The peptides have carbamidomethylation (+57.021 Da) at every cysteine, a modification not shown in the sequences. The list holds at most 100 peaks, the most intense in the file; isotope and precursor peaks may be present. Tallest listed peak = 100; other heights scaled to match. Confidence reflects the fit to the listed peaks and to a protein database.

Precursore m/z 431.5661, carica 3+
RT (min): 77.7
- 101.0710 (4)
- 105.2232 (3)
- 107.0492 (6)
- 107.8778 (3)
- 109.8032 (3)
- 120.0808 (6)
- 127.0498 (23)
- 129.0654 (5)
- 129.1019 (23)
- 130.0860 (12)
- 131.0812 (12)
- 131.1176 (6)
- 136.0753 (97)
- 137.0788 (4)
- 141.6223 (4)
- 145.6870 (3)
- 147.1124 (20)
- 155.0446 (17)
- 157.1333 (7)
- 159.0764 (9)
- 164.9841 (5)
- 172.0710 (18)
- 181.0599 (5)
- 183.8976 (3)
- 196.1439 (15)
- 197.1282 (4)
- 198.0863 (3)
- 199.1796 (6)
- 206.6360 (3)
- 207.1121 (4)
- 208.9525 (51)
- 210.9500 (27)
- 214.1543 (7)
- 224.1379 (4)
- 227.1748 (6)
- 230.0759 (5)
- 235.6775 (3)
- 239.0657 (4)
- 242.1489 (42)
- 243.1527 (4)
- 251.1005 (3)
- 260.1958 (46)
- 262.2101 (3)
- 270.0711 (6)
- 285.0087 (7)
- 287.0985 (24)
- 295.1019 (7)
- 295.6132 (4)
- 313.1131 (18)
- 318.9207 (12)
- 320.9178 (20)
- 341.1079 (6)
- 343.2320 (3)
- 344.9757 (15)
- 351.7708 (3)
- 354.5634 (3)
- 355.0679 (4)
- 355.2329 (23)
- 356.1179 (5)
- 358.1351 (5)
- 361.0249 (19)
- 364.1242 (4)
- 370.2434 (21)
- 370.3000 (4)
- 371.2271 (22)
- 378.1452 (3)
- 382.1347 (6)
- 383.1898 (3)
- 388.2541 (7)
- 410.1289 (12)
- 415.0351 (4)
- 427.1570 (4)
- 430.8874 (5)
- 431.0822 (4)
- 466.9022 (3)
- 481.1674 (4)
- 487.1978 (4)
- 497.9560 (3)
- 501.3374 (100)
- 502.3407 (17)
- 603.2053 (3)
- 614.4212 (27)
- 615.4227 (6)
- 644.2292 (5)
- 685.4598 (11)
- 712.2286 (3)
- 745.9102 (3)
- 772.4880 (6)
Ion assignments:
y1: 147.1124
y2: 260.1958
y3: 388.2541
y4: 501.3374
y5: 614.4212
y6: 685.4598
y6++: 343.2320
y7: 772.4880
b2: 172.0710
b3: 287.0985
b4: 358.1351
y1-H2O: 129.1019
y1-NH3: 130.0860
y3-H2O: 370.2434
y3-NH3: 371.2271
b2-NH3: 155.0446
b3-NH3: 270.0711
b4-NH3: 341.1079
internal SA-CO: 131.0812
internal SA: 159.0764
internal IL-CO: 199.1796
internal LQ-CO: 214.1543
internal IL: 227.1748
internal ND: 230.0759
internal LQ: 242.1489
internal YS: 251.1005
internal ILQ: 355.2329
Imm-Q: 101.0710
Imm-Y: 136.0753
Imm-Y isotope: 137.0788
internal LQ isotope: 243.1527
y4 isotope: 502.3407
y5 isotope: 615.4227
Top hit: GNDAYSAILQIK (99%)
PTMs: none
Formula: C57H93N15O19
Calculated monoisotopic mass: 1291.6772 Da
Precursor error: -0.6 ppm
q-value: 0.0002
Protein: BMA-DIM-1 (bma-dim-1, A0A0K0J5A2)
Protein positions: 60-71

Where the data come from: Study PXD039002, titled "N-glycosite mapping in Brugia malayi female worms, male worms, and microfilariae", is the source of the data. Sample species: Brugia malayi. Recorded for this sample: material: whole worms; time: adult female; treatment: PNGase F deglycosylation in 18O water; extract: total tryptic peptides (no enrichment). Digestion of the proteins employed trypsin. Recorded with HCD fragmentation (instrument: Q Exactive).